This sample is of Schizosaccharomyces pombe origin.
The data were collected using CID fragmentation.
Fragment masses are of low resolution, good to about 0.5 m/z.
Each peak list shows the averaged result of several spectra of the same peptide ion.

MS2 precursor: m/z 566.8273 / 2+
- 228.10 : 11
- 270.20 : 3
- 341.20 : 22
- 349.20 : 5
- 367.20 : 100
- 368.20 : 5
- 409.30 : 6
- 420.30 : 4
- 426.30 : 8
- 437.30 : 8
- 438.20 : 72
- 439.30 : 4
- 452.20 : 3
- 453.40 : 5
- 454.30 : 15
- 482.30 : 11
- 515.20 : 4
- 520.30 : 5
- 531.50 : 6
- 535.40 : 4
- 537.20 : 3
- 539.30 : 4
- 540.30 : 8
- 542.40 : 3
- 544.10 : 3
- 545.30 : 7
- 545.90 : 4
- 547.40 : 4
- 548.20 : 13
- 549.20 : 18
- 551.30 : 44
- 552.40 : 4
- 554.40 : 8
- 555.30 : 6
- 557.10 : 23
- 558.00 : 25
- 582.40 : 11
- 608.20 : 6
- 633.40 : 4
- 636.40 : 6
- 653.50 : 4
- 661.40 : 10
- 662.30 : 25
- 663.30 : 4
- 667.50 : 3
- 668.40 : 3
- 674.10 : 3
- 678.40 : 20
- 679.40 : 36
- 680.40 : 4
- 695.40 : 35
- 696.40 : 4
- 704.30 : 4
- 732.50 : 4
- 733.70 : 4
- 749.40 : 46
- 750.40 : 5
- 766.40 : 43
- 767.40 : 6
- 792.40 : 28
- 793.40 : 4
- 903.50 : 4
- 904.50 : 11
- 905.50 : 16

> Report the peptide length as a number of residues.
11 residues in total.

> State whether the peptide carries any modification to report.
The answer is no.

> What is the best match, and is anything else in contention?
LNLLQLAPGGH
P(correct): 0.99

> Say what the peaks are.
228.10 -> b2, 270.20 -> y3, 341.20 -> b3, 349.20 -> y4-H2O, 367.20 -> y4, 368.20 -> y4 isotope, 426.30 -> a4, 437.30 -> b4-NH3, 438.20 -> y5, 439.30 -> y5 isotope, 454.30 -> b4, 551.30 -> y6, 552.40 -> y6 isotope, 554.40 -> a5, 558.00 -> prec-H2O++, 582.40 -> b5, 662.30 -> y7-NH3, 663.30 -> y7-NH3 isotope, 678.40 -> b6-NH3, 679.40 -> y7, 680.40 -> y7 isotope, 695.40 -> b6, 696.40 -> b6 isotope, 749.40 -> b7-NH3, 750.40 -> b7-NH3 isotope, 766.40 -> b7, 767.40 -> b7 isotope, 792.40 -> y8, 793.40 -> y8 isotope, 903.50 -> b9-NH3, 905.50 -> y9

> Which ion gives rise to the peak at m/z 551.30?
It is y6 at m/z 551.30: the last 6 residues (LAPGGH), charge 1+.